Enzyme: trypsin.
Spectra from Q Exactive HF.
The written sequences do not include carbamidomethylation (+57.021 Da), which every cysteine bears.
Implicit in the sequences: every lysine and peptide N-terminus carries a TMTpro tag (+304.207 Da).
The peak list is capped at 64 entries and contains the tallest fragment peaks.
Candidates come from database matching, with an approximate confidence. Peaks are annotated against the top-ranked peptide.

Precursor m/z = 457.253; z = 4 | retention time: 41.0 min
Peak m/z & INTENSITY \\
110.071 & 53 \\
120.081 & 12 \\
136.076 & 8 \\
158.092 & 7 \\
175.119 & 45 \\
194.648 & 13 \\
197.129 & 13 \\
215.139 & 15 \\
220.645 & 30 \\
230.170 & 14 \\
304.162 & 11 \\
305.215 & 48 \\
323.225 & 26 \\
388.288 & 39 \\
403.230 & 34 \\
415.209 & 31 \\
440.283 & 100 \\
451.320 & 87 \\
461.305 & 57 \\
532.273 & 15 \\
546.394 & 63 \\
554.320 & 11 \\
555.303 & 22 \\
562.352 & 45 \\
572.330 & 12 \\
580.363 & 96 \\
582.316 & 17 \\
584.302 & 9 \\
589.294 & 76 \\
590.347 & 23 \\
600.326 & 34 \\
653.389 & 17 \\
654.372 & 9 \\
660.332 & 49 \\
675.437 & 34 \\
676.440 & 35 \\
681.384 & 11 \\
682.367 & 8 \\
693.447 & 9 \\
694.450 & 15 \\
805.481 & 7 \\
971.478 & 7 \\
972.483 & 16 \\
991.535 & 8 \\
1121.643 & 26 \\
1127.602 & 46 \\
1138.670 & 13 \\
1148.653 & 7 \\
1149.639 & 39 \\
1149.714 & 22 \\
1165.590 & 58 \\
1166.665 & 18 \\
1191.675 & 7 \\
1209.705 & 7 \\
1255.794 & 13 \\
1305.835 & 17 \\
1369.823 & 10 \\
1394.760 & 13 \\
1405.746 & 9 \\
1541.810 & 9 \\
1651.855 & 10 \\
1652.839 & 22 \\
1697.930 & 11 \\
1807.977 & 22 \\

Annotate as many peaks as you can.
- 175.12: y(1) +R
- 304.16: y(2) +E
- 403.23: y(3) +V
- 532.27: y(4) +E
- 589.29: y(5) +G
- 660.33: y(6) +A
- 1166.67: b(7)
- 158.09: y(1)-NH3
- 1148.65: b(7)-H2O
- 1149.64: b(7)-NH3
- 1405.75: b(10)-H2O
- 1138.67: a(7)
- 120.08: imm(F)
- 136.08: imm(Y)
- 305.22: cleaved tag

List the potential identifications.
{"QFRPAVYAGEVER": "secure"}

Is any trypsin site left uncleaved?
Zero.

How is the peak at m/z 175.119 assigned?
The ion at m/z 175.119 is y(1), corresponding to the last residue (R), charge 1+.

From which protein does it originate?
Uridine diphosphate glucose pyrophosphatase NUDT14 (Nudt14, D4A1D4), residues 60 to 72.

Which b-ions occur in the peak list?
b7.